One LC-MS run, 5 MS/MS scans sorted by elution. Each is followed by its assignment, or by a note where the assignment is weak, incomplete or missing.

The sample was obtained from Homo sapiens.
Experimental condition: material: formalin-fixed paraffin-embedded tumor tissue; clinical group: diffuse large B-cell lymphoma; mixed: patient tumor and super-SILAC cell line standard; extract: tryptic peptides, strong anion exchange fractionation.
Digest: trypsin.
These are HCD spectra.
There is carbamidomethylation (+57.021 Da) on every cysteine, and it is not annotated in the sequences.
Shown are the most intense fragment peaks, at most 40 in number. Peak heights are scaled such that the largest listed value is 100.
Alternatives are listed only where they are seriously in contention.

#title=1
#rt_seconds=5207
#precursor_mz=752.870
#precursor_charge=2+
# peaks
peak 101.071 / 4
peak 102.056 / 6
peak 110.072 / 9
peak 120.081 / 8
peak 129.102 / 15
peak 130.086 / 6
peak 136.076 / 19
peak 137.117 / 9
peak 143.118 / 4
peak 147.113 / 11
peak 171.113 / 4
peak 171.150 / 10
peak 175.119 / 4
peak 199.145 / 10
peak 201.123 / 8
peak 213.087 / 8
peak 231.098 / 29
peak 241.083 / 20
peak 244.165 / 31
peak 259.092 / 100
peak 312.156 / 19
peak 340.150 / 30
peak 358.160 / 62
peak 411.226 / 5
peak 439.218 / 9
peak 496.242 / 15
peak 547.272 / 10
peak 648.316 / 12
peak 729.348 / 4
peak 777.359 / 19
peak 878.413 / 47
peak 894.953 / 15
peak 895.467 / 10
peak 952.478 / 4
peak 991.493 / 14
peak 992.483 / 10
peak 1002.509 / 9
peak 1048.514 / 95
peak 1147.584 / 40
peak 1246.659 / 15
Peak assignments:
mz,ion
259.092,b2
1048.514,y10
358.160,b3
878.413,y8
1147.584,y11
244.165,y2
340.150,b3-H2O
231.098,a2
241.083,b2-H2O
777.359,y7
1246.659,y12
129.102,y1-H2O
991.493,y9
648.316,y6
147.113,y1
171.150,int VV-CO
199.145,int VV
547.272,y5
439.218,b4-H2O
102.056,a1
130.086,y1-NH3
171.113,int GL
143.118,int GL-CO
Best hit: EEVVGLTETSSQ[+0.9840]PK
Estimated probability: 90%
PTMs: deamidation on Q12; Elemental formula: C63H105N15O27; Calculated monoisotopic mass: 1503.7304 Da; Bond coverage: 10 of 13; Residues the ladder does not order: S10-Q12

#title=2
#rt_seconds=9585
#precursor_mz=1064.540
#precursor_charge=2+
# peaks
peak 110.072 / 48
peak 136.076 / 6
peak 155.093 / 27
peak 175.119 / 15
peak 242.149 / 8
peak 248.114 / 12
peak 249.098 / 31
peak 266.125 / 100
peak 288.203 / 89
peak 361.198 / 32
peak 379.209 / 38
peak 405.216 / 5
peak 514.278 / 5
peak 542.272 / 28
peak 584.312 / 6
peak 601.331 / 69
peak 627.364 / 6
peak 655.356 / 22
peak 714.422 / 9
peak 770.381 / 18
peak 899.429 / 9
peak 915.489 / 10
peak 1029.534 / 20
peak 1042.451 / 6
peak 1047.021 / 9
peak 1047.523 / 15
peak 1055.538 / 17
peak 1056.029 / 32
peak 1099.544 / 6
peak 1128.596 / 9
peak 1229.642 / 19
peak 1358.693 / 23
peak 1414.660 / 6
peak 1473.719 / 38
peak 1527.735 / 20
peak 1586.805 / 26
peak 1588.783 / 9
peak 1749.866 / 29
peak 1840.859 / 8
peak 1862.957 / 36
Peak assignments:
mz,ion
266.125,b2
288.203,y2
601.331,y5
110.072,imm(H)
379.209,b3
1473.719,y13
1862.957,y16
361.198,b3-H2O
1056.029,prec-NH3++
249.098,b2-NH3
1749.866,y15
542.272,b4
1586.805,y14
1358.693,y12
655.356,b5
1029.534,y9
1527.735,b13
1229.642,y11
770.381,b6
1055.538,prec-H2O++
175.119,y1
248.114,b2-H2O
915.489,y8
1128.596,y10
899.429,b7
1840.859,b16
242.149,int QL
136.076,imm(Y)
1099.544,b9
1414.660,b12
627.364,a5
514.278,a4
405.216,int QLY
Best hit: HQLYIDETVNSNIPTN[+0.9840]LR
Estimated probability: 99%
PTMs: deamidation on N16; Elemental formula: C92H146N26O32; Calculated monoisotopic mass: 2127.0596 Da; Bond coverage: 13 of 17; Residues the ladder does not order: H1-Q2, S11-N12, P14-N16

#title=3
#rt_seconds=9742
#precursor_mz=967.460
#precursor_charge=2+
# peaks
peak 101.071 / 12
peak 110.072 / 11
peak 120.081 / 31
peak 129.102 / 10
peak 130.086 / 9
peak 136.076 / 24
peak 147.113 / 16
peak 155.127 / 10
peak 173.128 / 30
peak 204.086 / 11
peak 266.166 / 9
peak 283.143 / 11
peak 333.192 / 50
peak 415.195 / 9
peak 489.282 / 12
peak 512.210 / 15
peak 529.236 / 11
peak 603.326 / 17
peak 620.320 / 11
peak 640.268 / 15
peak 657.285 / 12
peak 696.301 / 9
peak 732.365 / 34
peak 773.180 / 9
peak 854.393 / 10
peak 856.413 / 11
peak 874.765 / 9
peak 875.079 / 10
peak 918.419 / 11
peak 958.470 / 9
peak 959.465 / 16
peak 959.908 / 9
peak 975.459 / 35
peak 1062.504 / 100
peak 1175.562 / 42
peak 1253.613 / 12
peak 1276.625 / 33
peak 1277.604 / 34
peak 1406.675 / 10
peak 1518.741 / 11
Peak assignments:
mz,ion
1062.504,y9
333.192,y2
1175.562,y10
975.459,y8
732.365,y6
1276.625,y11
603.326,y5
959.465,b9 M+1
147.113,y1
512.210,b5-NH3
640.268,b6-NH3
657.285,b6
101.071,imm(Q)
489.282,y4
283.143,b3-H2O
529.236,b5
1518.741,y13
129.102,y1-H2O
854.393,b8-NH3
415.195,b4
958.470,b9
130.086,y1-NH3
Best hit: VSNNNQTISGWENGVWK via the M+1 peak
Estimated probability: 85%
PTMs: none; Elemental formula: C84H125N25O28; Calculated monoisotopic mass: 1931.9126 Da; Bond coverage: 11 of 16; Residues the ladder does not order: V1-N4, G10-W11, G14-V15

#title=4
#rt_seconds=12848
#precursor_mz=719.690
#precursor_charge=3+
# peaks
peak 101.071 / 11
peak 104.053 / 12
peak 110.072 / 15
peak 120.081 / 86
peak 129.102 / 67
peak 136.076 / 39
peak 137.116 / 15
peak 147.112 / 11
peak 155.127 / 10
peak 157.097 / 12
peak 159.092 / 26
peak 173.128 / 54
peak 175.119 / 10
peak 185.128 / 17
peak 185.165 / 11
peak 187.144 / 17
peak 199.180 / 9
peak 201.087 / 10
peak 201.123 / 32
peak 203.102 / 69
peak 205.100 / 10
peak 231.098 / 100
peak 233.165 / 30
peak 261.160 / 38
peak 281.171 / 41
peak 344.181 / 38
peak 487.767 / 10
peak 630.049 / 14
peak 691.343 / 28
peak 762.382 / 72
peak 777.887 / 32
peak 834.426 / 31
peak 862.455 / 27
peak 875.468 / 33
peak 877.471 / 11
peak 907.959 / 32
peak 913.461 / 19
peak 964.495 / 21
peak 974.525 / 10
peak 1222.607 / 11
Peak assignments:
mz,ion
120.081,imm(F)
762.382,y7
129.102,y1-H2O
875.468,y8
691.343,y6
104.053,imm(M)
1222.607,y11
147.112,y1
205.100,a2
Best hit: TMKPGSM[+15.9949]SVEAFLAEANVMK
Estimated probability: 70%
Next best: TM[+15.9949]KPGSMSVEAFLAEANVMK - 15%
Same sequence; the site is what is uncertain.

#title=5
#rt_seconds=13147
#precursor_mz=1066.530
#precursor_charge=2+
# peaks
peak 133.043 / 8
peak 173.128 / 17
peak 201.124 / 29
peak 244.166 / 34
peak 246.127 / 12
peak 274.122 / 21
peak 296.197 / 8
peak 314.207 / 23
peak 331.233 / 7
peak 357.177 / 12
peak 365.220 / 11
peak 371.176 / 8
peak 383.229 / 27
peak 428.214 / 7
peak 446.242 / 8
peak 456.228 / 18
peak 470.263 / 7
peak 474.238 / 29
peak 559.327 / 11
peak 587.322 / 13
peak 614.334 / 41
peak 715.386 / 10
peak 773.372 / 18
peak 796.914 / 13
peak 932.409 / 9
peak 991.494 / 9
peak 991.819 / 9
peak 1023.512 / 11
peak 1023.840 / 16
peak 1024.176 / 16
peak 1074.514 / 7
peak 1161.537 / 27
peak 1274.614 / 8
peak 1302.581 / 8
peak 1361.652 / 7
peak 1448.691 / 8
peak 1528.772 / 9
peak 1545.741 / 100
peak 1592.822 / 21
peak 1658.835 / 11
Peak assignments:
mz,ion
1545.741,y14
614.334,y5
244.166,y2
201.124,b2
474.238,b4
1161.537,y10
314.207,b3
274.122,int LC
773.372,y14++
456.228,b4-H2O
173.128,a2
587.322,b5
246.127,int LC-CO
1658.835,y15
559.327,a5
715.386,y6
1274.614,y11
133.043,imm(C(cam))
1448.691,y13
296.197,b3-H2O
371.176,int CLP
446.242,a4
1361.652,y12
1074.514,y9
Best hit: SLLCLPSSISCAQTPCIPK
Estimated probability: 99%
PTMs: only the fixed ones; Elemental formula: C90H154N24O29S3; Calculated monoisotopic mass: 2131.0476 Da; Bond coverage: 12 of 18; Residues the ladder does not order: S1-L2, C11-Q13, P15-I17, P18-K19